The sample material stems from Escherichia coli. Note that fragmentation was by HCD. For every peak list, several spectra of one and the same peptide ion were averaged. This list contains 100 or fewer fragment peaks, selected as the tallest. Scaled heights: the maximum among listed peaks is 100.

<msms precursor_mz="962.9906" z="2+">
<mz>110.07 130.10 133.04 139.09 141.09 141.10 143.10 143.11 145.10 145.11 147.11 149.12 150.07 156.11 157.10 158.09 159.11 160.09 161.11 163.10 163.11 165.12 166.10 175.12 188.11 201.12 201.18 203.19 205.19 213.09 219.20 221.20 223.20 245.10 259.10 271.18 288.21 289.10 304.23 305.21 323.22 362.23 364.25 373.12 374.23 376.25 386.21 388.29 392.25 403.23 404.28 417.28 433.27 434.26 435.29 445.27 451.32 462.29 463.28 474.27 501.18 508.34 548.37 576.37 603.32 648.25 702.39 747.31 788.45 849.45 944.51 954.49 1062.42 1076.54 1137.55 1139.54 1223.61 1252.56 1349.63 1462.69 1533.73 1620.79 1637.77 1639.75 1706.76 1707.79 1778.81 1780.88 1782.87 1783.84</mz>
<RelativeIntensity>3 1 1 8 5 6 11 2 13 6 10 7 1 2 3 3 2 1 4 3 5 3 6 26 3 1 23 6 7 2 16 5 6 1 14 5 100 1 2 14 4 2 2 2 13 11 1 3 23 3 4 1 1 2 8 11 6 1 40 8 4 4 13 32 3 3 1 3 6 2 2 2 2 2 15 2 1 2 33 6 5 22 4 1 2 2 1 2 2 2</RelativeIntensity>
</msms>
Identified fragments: y_2 at 288.21 | b_2 at 463.28 | y_11 at 1349.63 | b_3 at 576.37 | y_1 at 175.12 | b_1 at 392.25 | b_12-17 at 1620.79 | y_9 at 1137.55 | tag ion at 305.21 | a_3 at 548.37 | b_2-18 at 445.27 | a_2 at 435.29 | y_4 at 474.27 | y_12 at 1462.69 | b_5 at 788.45 | y_13 at 1533.73 | y_2-17 at 271.18 | b_12 at 1637.77 | PDC[+57.0215]Q internal at 501.18 | PDC[+57.0215]QF internal at 648.25 | y_1-17 at 158.09 | y_3 at 403.23 | PDC[+57.0215]QFV internal at 747.31 | y_5 at 603.32 | PDC[+57.0215] internal at 373.12 | PD internal at 213.09 | precursor-17(2+) at 954.49 | y_7 at 849.45 | a_1 at 364.25 | y_10 at 1252.56 | b_7 at 1076.54 | y_6 at 702.39 | C[+57.0215]Q internal at 289.10 | imm C(cam) at 133.04 | y_3-17 at 386.21 | b_8 at 1223.61
Proposed peptide: [+304.2054]-SALPDC[+57.0215]QFVEADIR [0.99]
Mods: an iTRAQ 8-plex tag on the N-terminus and carbamidomethylation on C6 | Monoisotopic mass: 1923.9667 Da | Intensity explained: 61% | Cleavages seen: 12 of 13 | Protein: Trans-aconitate 2-methyltransferase (tam, P76145) | Position in protein: 73-86 | Protein's organism: Escherichia coli | Stretches of unproven order: C6-Q7